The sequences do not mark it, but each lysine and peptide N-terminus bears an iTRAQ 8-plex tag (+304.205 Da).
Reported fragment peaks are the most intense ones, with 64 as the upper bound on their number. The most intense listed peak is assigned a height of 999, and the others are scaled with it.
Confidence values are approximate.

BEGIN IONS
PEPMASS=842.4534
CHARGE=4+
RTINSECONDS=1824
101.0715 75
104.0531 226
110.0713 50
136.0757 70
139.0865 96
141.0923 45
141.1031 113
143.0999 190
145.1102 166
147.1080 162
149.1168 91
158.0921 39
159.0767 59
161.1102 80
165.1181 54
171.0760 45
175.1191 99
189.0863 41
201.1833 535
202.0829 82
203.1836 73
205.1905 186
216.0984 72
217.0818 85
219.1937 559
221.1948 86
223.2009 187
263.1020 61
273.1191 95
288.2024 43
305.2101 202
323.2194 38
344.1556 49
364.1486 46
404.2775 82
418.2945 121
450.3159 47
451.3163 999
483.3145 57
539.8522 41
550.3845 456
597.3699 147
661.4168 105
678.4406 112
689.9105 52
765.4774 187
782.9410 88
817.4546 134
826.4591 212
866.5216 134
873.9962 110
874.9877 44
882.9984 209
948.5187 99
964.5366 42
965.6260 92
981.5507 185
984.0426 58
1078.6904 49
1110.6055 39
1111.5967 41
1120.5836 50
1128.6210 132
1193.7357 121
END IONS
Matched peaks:
* 451.3163 = y1
* 550.3845 = y2
* 104.0531 = immonium M
* 826.4591 = b10 2+
* 882.9984 = b11 2+
* 305.2101 = cleaved tag
* 765.4774 = y4
* 981.5507 = y6
* 597.3699 = b5 2+
* 817.4546 = b10-H2O 2+
* 866.5216 = y5
* 1128.6210 = y7
* 418.2945 = b1
* 1193.7357 = b5
* 678.4406 = y3
* 873.9962 = b11-H2O 2+
* 661.4168 = y3-NH3
* 948.5187 = b12 2+
* 273.1191 = int ASN
* 965.6260 = b3
* 782.9410 = b9 2+
* 217.0818 = int DT
* 202.0829 = int SN
* 101.0715 = immonium Q
* 216.0984 = int SQ
* 263.1020 = int FD
* 159.0767 = int AS
* 984.0426 = b13 2+
* 483.3145 = b3 2+
* 689.9105 = b7 2+
* 1078.6904 = b4
* 344.1556 = int ASNA
* 364.1486 = int FDT
* 171.0760 = int TS-H2O
* 189.0863 = int TS
* 1111.5967 = y7-NH3
* 539.8522 = b4 2+
* 1110.6055 = y7-H2O
Plausible peptides:
1. LKDLN(+0.98)GQADSLMASNAFDTSQVK [0.99]
Elemental formula: C124[13C]21H240N37[15N]3O48S
Bond coverage: 17 of 22
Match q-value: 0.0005
Source protein: Spectrin alpha chain, non-erythrocytic 1 (A0A3Q1EVZ1)
Position in protein: 1596-1618

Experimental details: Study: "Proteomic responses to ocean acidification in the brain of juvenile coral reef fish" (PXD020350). The biological material was derived from Acanthochromis polyacanthus. Sample conditions: material: whole brain; time: juvenile, 5 weeks old; extract: protein, tryptic peptides, SCX fractionated; mixed channels: control and elevated CO2 (short-term, long-term, inter-generational) for sensitive and tolerant parental phenotypes. Proteolysis was carried out with trypsin. Note that the instrument was Q Exactive HF.